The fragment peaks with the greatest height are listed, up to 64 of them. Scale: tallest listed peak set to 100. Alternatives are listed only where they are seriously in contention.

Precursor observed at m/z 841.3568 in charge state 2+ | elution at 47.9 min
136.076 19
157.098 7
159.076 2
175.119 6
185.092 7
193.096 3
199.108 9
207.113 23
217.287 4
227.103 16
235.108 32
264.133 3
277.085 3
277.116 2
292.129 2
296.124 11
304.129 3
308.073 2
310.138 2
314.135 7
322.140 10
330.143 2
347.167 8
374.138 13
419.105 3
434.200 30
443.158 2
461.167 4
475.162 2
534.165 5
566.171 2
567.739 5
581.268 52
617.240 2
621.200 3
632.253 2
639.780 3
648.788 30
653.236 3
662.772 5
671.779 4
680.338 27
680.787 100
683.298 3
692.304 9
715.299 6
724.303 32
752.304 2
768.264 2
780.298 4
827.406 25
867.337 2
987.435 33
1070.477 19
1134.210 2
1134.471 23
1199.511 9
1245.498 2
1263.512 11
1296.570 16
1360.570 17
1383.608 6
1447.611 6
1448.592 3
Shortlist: {"YASPEM(ox)C(cam)FVFSD(cam)R": 0.90}
Precursor error: +4.6 ppm
Protein: Adenylosuccinate lyase (ADSL, P30566)
Protein positions: 21-33
Organism: Homo sapiens
Ion assignments:
175.119 y1
347.167 y2
434.200 y3
581.268 y4
680.338 y5
827.406 y6
987.435 y7
1134.471 y8
567.739 y8 2+
1263.512 y9
1360.570 y10
680.787 y10 2+
1447.611 y11
724.303 y11 2+
235.108 b2
322.140 b3
330.143 y2-NH3
1070.477 y8-CH4SO
1199.511 y9-CH4SO
1245.498 y9-H2O
1296.570 y10-CH4SO
648.788 y10-CH4SO 2+
671.779 y10-H2O 2+
1383.608 y11-CH4SO
692.304 y11-CH4SO 2+
715.299 y11-H2O 2+
304.129 b3-H2O
207.113 a2
157.098 internal-SP-CO
159.076 internal-AS
185.092 internal-SP
199.108 internal-PE-CO
227.103 internal-PE
277.085 internal-EM(ox)
296.124 internal-SPE-H2O
308.073 internal-M(ox)C(cam)
314.135 internal-SPE
374.138 internal-PEM(ox)
461.167 internal-SPEM(ox)
534.165 internal-PEM(ox)C(cam)
136.076 immonium Y

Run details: Taxonomy: Homo sapiens. Digestion: trypsin. For these measurements the instrument was Q Exactive and fragmentation was done by HCD.